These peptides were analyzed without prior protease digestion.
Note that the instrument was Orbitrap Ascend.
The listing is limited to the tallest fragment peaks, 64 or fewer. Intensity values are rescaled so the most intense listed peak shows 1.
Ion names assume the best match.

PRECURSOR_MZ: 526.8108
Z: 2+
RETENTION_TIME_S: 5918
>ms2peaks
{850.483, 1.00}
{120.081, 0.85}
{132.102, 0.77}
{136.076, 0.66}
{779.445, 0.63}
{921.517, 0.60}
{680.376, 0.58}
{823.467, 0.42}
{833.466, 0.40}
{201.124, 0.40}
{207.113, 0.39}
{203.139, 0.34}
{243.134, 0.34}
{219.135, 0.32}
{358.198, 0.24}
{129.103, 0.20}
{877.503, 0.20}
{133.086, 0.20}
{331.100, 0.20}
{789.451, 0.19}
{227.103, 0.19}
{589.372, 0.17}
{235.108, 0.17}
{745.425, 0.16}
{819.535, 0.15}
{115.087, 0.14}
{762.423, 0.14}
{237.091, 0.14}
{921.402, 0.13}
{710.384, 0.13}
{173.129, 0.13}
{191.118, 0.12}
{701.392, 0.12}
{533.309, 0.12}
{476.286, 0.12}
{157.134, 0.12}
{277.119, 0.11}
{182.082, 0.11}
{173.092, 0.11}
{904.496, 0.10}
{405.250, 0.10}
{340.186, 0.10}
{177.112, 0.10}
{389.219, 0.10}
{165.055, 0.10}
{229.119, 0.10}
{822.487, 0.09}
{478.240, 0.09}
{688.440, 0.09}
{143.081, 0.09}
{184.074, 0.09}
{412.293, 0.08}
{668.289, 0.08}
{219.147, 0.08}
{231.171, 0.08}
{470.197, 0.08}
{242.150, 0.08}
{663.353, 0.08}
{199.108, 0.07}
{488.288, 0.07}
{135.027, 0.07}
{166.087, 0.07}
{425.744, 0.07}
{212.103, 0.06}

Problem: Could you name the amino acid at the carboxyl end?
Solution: Leucine or isoleucine (L/I)

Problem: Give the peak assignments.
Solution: AA-CO internal at 115.087 | immonium F at 120.081 | y1 at 132.102 | immonium Y at 136.076 | AA internal at 143.081 | y2 at 203.139 | LQ internal at 242.150 | LQF internal at 389.219 | b3 at 405.250 | b7^2 at 425.744 | LQFV internal at 488.288 | b4 at 533.309 | b5-NH3 at 663.353 | b5 at 680.376 | b6-NH3 at 762.423 | b6 at 779.445 | a7 at 822.487 | b7 at 850.483 | b8-NH3 at 904.496 | b8 at 921.517

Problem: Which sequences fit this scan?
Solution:
  KYLQFVAAL, probability 99%

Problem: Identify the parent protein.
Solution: Transformation/transcription domain-associated protein (TRRAP, Q9Y4A5), residues 20 to 28.

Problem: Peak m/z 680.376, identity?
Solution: The peak at m/z 680.376 belongs to b5, i.e. the first 5 residues (KYLQF), charge 1+.